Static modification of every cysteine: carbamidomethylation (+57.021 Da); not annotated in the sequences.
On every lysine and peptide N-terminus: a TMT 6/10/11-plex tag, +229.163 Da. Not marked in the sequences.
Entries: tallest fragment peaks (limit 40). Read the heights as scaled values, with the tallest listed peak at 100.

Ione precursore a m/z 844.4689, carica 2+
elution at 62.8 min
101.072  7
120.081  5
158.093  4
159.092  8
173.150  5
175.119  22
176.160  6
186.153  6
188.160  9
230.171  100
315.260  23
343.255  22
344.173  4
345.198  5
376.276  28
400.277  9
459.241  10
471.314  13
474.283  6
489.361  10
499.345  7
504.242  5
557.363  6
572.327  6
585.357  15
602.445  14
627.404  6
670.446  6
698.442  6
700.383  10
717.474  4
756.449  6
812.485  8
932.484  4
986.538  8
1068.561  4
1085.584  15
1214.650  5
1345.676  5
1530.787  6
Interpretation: LGVQETEVEIWR [99%]
Molecular formula: C73[13C]4H123N18[15N]O23
Calculated mass: 1686.9144 Da
Precursor mass error: +5.3 ppm
Bond coverage: 8 of 11
Source protein: EH domain-binding protein 1-like protein 1 (Ehbp1l1, Q99MS7)
Location: 730-741
Order not fixed by the main ion series: T6-E7, V8-E9, I10-W11
Peak assignments:
101.072  7 <immonium Q>
120.081  5 <?>
158.093  4 <y1-NH3>
159.092  8 <immonium W>
173.150  5 <?>
175.119  22 <y1>
176.160  6 <?>
186.153  6 <?>
188.160  9 <?>
230.171  100 <tag ion>
315.260  23 <a1>
343.255  22 <b1>
344.173  4 <y2-NH3>
345.198  5 <?>
376.276  28 <?>
400.277  9 <b2>
459.241  10 <?>
471.314  13 <?>
474.283  6 <y3>
489.361  10 <?>
499.345  7 <b3>
504.242  5 <?>
557.363  6 <?>
572.327  6 <?>
585.357  15 <?>
602.445  14 <?>
627.404  6 <b4>
670.446  6 <?>
698.442  6 <?>
700.383  10 <?>
717.474  4 <?>
756.449  6 <b5>
812.485  8 <?>
932.484  4 <y7>
986.538  8 <b7>
1068.561  4 <?>
1085.584  15 <?>
1214.650  5 <b9>
1345.676  5 <y11>
1530.787  6 <?>

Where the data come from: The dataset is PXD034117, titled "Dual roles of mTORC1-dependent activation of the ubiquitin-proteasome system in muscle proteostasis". Organism(s): Mus musculus. The sample: material: skeletal muscle. Digestion: trypsin. MS instrument: Q Exactive HF.